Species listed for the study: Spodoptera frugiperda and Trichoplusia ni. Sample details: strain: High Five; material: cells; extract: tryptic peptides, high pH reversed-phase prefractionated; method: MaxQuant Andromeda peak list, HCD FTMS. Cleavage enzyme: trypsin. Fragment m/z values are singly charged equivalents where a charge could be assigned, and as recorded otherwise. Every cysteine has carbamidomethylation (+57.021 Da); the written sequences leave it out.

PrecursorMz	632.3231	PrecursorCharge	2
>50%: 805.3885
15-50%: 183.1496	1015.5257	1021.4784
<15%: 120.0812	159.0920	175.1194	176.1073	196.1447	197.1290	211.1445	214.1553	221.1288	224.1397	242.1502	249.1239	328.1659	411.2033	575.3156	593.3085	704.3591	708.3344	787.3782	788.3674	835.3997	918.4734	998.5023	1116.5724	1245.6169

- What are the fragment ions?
  y(1) = 175.1194, y(5) = 593.3085, y(6) = 708.3344, y(7) = 805.3885, y(8) = 918.4734, y(9) = 1015.5257, y(10) = 1116.5724, b(2) = 249.1239, y(7)-H2O = 787.3782, y(7)-NH3 = 788.3674, y(9)-NH3 = 998.5023, b(3)-H2O = 328.1659, a(2) = 221.1288, int PL-CO = 183.1496, int PL = 211.1445, immonium F = 120.0812

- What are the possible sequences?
  FTPLPDSMLSR (near certain)